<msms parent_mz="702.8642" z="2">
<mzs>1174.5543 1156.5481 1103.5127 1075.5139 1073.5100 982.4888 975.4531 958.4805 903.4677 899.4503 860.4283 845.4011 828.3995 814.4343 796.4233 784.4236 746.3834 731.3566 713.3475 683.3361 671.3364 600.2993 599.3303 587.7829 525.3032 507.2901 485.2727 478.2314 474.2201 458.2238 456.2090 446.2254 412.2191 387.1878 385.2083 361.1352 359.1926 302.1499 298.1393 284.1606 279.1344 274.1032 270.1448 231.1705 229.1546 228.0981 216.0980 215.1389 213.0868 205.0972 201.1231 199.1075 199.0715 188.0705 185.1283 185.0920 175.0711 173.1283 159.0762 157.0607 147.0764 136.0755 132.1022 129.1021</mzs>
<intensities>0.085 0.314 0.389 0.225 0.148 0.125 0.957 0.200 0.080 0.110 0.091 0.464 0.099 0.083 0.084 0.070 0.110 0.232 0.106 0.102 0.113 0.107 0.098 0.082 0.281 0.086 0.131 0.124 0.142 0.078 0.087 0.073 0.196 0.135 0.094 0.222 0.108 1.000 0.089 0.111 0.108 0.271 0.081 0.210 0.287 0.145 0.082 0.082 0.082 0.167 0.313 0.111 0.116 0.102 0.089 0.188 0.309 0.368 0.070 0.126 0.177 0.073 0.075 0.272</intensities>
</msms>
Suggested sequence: SSADLKENIDTVL (confidence 99%)
Modified residues: none
Error: -0.4 ppm
Bond coverage: 9 of 12
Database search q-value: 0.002
Species: Caenorhabditis elegans
Precursor neutral mass: 1403.714 Da
Order not shown by the fragments: A3-D4, K6-E7
Marked peaks:
y1: 132.1022
a2: 147.0764
b2-H2O: 157.0607
b2: 175.0711
b3-H2O: 228.0981
y2: 231.1705
internal-SAD: 274.1032
b4: 361.1352
internal-SADL: 387.1878
a5: 446.2254
b5-H2O: 456.2090
b5: 474.2201
internal-LKEN: 485.2727
b11^2: 587.7829
b7-H2O: 713.3475
b7: 731.3566
b8: 845.4011
b9: 958.4805
b10: 1073.5100
b11-H2O: 1156.5481
b11: 1174.5543

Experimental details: Species of origin: Caenorhabditis elegans. Sample details: strain: syp-4::ha(ie29); gfp::cosa-1(meIs8); genotype: HA-tagged SYP-4, GFP-tagged COSA-1; material: meiotic nuclei from germline; time: young adult (48 hours after L1); medium: peptone-enriched nematode growth medium with E. coli OP50; treatment: bait: anti-HA antibody (SYP-4::HA); extract: anti-HA immunoprecipitation, in-gel digestion. Proteolytic enzyme: chymotrypsin.